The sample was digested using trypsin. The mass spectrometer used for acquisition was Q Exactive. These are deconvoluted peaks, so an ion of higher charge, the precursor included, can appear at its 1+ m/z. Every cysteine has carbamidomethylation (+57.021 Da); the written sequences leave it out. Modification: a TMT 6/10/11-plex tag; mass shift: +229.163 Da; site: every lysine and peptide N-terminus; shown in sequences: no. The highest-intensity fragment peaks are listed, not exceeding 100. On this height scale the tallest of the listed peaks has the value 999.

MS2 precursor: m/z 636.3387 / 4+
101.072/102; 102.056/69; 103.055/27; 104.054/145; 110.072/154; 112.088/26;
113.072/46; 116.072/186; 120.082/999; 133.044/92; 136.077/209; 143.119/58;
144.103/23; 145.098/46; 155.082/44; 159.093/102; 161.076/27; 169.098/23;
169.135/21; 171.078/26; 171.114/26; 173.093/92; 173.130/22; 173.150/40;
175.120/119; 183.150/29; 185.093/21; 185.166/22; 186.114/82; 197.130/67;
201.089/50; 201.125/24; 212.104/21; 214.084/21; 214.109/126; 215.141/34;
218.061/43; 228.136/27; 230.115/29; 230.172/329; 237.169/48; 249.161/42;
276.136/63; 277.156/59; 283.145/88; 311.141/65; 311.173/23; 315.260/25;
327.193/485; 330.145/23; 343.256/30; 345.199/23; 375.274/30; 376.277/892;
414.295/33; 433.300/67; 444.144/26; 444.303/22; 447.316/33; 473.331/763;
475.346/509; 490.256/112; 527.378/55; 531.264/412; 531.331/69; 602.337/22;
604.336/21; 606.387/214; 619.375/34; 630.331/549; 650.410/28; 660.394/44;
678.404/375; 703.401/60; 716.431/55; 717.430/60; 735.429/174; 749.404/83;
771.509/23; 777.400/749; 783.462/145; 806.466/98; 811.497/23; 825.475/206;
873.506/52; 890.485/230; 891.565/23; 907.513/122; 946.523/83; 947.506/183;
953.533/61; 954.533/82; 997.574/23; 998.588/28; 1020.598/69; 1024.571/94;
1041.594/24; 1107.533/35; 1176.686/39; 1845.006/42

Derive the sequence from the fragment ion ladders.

Neutral mass 2541.326 Da (precursor m/z 636.3387, 4+).

In the y series, reading runs from the C-terminus and begins at water plus a proton (19.018):
y1 376.277: +357.259 = K(+229.16)
y2 475.346: +99.069 = V
y3 606.387: +131.041 = M
y4 735.429: +129.042 = E
y5 806.466: +71.037 = A
y6 907.513: +101.047 = T
y7 1020.598: +113.085 = L/I
y(n) 1176.686: +156.088 = perhaps R, or G + V (order unknown)
Last y -> MH+ (whole peptide): 1365.65 = an open gap

We read the b series from the N-terminus, starting from a proton (1.007):
b1 345.199: +344.192 = D with the terminal +229.16
b(n) 531.264: +186.065 = perhaps W, or A + D, or E + G (order unknown)
b(n) 630.331: +99.067 = V
b(n) 777.400: +147.069 = F
b(n) 890.485: +113.085 = L/I
b(n) 947.506: +57.021 = G
b(n) 1107.533: +160.027 = C(+57.02)

Given the precursor mass, the b ion at 1107.533 and the y ion at 1176.686 break bonds that are 259.12 apart: an open gap

From these steps alone: D<186.065>VFLGC<259.12><156.088>LTAEMVK. Leu and Ile weigh the same, so both are written L.

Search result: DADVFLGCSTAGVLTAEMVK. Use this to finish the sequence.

The gap of 186.065 is AD, calculated 186.064.
The gap of 259.12 is STA, calculated 259.117.
The gap of 156.088 is GV, calculated 156.090.
Its calculated mass is 2541.322 Da, and the precursor gives 2541.326.

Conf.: very high, 99%
Peak identities: E immonium 102.056 | M immonium 104.054 | F immonium 120.082 | C(cam) immonium 133.044 | int(LG-28) 143.119 | int(TA-28) 145.098 | int(TA-18) 155.082 | int(LG) 171.114 | int(TA) 173.093 | int(LT-18) 197.130 | int(AE) 201.089 | int(TAG-18) 212.104 | int(LT) 215.141 | int(GC) 218.061 | int(AGV) 228.136 | int(TAG) 230.115 | whole tag 230.172 | b1 345.199 | y1 376.277 | y2 475.346 | b3 531.264 | a4 602.337 | y3 606.387 | b4 630.331 | y4 735.429 | a5 749.404 | b5 777.400 | y5 806.466 | b6 890.485 | y6 907.513 | b7 947.506 | y7 1020.598 | b8 1107.533 | y9 1176.686